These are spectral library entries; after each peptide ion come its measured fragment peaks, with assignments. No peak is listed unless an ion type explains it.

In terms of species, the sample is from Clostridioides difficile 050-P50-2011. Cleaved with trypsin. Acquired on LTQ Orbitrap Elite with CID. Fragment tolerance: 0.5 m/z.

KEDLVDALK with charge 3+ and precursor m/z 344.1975
223.64 122 y4++
244.06 91 b4++
258.16 32 b2
260.24 24 y2
273.20 75 y5++
293.21 573 b5++
331.36 51 y3
373.20 34 b3
446.31 999 y4
447.31 111 y4 M+1
486.30 702 b4
487.29 86 b4 M+1
545.37 23 y5
585.37 78 b5
Confidence in the match: very high